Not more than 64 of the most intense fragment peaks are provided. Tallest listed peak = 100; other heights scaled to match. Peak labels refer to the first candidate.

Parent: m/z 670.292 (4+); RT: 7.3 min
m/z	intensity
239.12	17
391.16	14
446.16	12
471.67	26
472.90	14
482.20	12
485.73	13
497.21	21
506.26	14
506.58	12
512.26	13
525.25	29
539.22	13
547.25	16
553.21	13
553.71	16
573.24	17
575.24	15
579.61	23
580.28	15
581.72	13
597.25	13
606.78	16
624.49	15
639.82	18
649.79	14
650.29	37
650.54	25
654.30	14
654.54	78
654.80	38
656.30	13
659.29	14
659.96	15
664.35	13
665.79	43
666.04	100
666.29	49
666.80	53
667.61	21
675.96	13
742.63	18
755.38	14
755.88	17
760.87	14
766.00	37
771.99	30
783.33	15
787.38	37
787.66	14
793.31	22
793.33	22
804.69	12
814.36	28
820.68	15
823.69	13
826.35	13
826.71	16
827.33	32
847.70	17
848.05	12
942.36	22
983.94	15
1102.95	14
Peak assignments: 639.82 -> y14^2+, 506.26 -> y16^3+, 787.38 -> y17^2+, 525.25 -> y17^3+, 579.61 -> y18^3+, 983.94 -> y20^2+, 656.30 -> y20^3+, 766.00 -> y25^3+, 847.70 -> y28^3+, 239.12 -> b2, 497.21 -> b6, 827.33 -> b10, 942.36 -> b11, 471.67 -> b11^2+, 553.21 -> b12^2+, 581.72 -> b13^2+, 539.22 -> b17^3+, 755.38 -> y17-CH4SO^2+, 654.30 -> prec-CH4SO^4+, 665.79 -> prec-H2O^4+, 666.04 -> prec-NH3^4+, 553.71 -> b12^2+ M+1, 666.29 -> prec-NH3^4+ M+1, 755.88 -> y17-CH4SO^2+ M+1
Best hit: HTGSGGGTGDDYGTHNTRGGGGM[+15.9949]TGAVGK
Probability correct: 90%
Mods: oxidation on M23
Molecular formula: C105H164N38O43S
Explained intensity: 44%
Backbone bonds with an ion: 11 of 28
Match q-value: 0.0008
Organism: Cicer arietinum

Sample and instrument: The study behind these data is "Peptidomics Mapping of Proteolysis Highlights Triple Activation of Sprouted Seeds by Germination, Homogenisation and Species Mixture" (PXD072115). Endogenous peptides loaded on EvoTips; EvoSep One 30 samples-per-day method on a C18 Endurance column (15 cm), 44 min gradient; timsTOF Pro positive mode with TIMS and PASEF data-dependent acquisition, m/z 100-1700. Acquisition instrument: timsTOF Pro.